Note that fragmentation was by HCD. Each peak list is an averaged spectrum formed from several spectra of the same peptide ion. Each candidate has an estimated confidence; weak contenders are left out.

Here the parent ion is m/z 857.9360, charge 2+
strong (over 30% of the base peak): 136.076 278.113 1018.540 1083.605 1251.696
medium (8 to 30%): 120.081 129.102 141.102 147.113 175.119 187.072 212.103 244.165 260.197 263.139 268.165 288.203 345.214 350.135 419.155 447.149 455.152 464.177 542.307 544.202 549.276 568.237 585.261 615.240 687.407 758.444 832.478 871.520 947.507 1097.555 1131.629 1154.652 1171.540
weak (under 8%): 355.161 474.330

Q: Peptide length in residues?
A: Its length is 17 residues.

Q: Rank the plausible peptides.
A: ADYNPAPDLASALATPK, 99%

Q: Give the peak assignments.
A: y(1)-H2O+ 129.102 | imm Y 136.076 | y(1)+ 147.113 | b(2)+ 187.072 | internal NP 212.103 | y(2)+ 244.165 | internal YN 278.113 | y(3)+ 345.214 | b(3)+ 350.135 | b(4)-NH3+ 447.149 | b(4)+ 464.177 | y(11)++ 542.307 | b(5)-NH3+ 544.202 | b(6)-NH3+ 615.240 | y(7)+ 687.407 | y(8)+ 758.444 | y(9)+ 871.520 | y(11)+ 1083.605 | y(12)+ 1154.652 | y(13)+ 1251.696

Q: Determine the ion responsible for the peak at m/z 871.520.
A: That's y(9)+ at m/z 871.520, in other words the last 9 residues (LASALATPK), charge 1+.

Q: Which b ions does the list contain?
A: b2, b3 and b4.